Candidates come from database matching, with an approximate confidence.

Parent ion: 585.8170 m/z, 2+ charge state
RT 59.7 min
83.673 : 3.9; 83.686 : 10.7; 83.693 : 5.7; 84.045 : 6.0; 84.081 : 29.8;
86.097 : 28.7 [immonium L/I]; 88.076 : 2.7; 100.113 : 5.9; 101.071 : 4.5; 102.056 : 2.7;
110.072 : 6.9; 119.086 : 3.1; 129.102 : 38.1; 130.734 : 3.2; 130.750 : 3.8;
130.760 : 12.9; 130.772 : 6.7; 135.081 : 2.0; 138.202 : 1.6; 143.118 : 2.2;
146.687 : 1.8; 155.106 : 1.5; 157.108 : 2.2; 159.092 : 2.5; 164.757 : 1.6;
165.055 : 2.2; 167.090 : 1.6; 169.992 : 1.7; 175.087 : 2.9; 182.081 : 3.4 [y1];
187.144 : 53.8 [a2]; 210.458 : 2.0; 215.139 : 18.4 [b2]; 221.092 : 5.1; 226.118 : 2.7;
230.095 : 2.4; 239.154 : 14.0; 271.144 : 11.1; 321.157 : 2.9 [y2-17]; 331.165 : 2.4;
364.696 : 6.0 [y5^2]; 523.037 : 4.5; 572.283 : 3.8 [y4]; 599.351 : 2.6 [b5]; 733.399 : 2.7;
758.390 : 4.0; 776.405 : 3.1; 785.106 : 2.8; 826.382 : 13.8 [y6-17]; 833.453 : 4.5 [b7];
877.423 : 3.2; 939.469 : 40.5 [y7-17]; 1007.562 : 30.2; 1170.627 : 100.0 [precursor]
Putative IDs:
1. TIIDRSFRY, very strong, 99%
Formula: C53H83N15O15
Calculated monoisotopic mass: 1169.6193 Da
Precursor error: +0.1 ppm
Matched intensity: 52%
Bonds covered: 5 of 8
Protein: Proliferation marker protein Ki-67 (MKI67, P46013)
Protein's organism: Homo sapiens
Observed mass: 1169.619 Da

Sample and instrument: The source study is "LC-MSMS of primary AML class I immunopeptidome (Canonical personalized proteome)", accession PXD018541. The sample comes from Homo sapiens. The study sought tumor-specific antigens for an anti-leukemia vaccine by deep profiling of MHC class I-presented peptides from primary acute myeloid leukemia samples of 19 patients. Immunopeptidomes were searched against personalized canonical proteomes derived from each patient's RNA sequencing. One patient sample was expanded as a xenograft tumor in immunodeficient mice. Experimental condition: material: leukemic blasts; clinical group: acute myeloid leukemia; extract: MHC class I peptides. The peptides were not produced by a protease digestion step. The instrument in this experiment was Q Exactive HF.